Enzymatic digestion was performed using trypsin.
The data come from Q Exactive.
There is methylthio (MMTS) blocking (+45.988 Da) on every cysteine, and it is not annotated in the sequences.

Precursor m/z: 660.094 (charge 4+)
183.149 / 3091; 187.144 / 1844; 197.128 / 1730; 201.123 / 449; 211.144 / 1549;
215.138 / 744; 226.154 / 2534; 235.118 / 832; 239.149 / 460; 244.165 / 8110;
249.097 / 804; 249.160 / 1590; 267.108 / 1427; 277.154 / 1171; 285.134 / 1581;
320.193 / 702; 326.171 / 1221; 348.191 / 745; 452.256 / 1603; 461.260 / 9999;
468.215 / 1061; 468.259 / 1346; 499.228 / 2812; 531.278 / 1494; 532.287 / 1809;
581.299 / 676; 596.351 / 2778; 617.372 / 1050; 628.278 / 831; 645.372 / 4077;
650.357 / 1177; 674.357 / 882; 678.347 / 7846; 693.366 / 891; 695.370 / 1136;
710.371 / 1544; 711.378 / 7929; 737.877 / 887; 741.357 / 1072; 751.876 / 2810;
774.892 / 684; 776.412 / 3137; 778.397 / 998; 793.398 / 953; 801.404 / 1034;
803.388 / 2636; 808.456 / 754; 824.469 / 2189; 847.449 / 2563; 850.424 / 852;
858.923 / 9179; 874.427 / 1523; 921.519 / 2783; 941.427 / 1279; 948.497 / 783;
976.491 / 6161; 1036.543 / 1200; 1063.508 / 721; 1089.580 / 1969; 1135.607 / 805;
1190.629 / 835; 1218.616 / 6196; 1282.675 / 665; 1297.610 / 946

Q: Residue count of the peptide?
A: A total of 22 residues.

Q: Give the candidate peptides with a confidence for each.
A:
1) VREFLMAEIEHFVDPLDKSHPK [0.99]

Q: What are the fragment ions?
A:
y8(2+) 461.260
b14(2+) 858.923
y2 244.165
y6 711.378
b11(2+) 678.347
b10 1218.616
b8 976.491
b5 645.372
b6 776.412
internal PL-CO 183.149
internal HFVD 499.228
b12(2+) 751.876
y8 921.519
y5 596.351
b7 847.449
y2-H2O 226.154
y7 824.469
b9 1089.580
b4 532.287
y8-H2O(2+) 452.256
internal HF 285.134
internal PL 211.144
y12(2+) 710.371
internal EH 267.108
y4 468.259
internal DPL 326.171
y9 1036.543
a5 617.372
b13(2+) 801.404
y6-H2O 693.366
a10 1190.629
internal HP 235.118
y10 1135.607
internal EH-H2O 249.097
a8 948.497
y13(2+) 774.892
y11 1282.675
b2-NH3 239.149

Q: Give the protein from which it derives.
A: Glycine--tRNA ligase 1, mitochondrial (GRS1, P38088), residues 295 to 316.

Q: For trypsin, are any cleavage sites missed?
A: It contains 2, located after R2 and K18.

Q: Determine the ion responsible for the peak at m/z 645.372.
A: The ion b5 gives the peak at m/z 645.372; it corresponds to the first 5 residues (VREFL), charge 1+.